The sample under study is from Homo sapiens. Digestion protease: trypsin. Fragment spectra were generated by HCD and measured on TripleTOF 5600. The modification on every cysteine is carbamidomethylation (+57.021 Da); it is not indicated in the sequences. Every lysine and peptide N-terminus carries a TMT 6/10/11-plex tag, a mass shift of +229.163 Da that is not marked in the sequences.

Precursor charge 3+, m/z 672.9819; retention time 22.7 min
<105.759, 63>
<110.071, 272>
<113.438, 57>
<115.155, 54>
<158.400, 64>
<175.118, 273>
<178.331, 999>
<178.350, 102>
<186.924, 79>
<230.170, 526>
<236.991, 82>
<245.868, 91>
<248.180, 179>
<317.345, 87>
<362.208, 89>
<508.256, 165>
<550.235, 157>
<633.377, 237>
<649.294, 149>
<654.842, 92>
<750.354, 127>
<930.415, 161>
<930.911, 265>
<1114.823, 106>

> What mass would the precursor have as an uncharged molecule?
Evaluating 3 × (m/z − 1.00728) gives 2015.924 Da.

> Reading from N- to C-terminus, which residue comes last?
It is arginine (R).

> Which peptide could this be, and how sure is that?
CCVTHDCCYKR (prob. 99%)

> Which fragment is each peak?
175.12 y1 | 508.26 y5++ | 550.24 b2 | 649.29 b3 | 750.35 b4 | 362.21 a1 | 110.07 imm H | 230.17 intact tag